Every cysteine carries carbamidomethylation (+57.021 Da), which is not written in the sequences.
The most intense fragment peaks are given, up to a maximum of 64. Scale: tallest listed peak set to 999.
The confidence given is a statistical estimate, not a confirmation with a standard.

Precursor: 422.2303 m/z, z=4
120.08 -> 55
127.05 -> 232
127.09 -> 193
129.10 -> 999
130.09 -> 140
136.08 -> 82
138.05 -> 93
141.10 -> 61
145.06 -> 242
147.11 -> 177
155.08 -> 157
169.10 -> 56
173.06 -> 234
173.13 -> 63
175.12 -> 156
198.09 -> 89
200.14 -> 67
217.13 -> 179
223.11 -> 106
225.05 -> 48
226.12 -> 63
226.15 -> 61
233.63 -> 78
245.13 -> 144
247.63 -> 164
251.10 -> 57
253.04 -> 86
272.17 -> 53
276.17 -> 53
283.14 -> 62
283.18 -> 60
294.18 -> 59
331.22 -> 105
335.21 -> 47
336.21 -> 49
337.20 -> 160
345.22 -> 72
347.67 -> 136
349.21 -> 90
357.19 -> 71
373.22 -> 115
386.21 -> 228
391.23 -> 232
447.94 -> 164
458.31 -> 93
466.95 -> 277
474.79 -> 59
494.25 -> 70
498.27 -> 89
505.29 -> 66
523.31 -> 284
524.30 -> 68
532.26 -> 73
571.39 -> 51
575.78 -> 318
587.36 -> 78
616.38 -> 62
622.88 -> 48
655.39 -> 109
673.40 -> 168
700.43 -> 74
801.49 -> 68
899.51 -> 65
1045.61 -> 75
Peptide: DGDGPAKPFKGPKPFK
Confidence: 0.99
Mods: none
Calculated monoisotopic mass: 1684.8937 Da
Precursor error: -0.9 ppm
Matched intensity: 55%
Backbone bonds with an ion: 13 of 15
Source protein: DEAD-box RNA helicase-like protein (CCNA_01546, A0A0H3C896)
Taxon: Caulobacter vibrioides
Order not shown by the fragments: D1-G2, P12-K13
Peak annotations: y1 147.11, y2 294.18, y3 391.23, y5 616.38, y6 673.40, y6 2+ 337.20, y7 801.49, y8 2+ 474.79, y9 1045.61, y9 2+ 523.31, y9 3+ 349.21, y10 2+ 587.36, y11 2+ 622.88, y12 3+ 447.94, y13 3+ 466.95, y14 3+ 505.29, b2 173.06, y1-H2O 129.10, y1-NH3 130.09, y2-H2O 276.17, y3-H2O 373.22, b12-NH3 2+ 575.78, a2 145.06, internal GPA 226.12, internal KGP 283.18, internal PFKGPK 655.39, imm. F 120.08
Likely interfering peptide: RAEHAELIAVR, 3+, precursor 422.24. Ions: y1 175.12, y3 345.22, b3 357.19, y4 458.31, b4 494.25, y5 571.39

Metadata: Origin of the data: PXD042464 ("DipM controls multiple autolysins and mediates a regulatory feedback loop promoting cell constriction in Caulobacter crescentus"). The sample was prepared from Caulobacter vibrioides. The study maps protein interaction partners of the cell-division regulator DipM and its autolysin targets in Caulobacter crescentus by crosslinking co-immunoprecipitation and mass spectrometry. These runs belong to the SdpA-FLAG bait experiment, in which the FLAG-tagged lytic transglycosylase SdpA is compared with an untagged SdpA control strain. Proteolytic enzyme: trypsin. Instrument: Q Exactive Plus; fragmentation: HCD.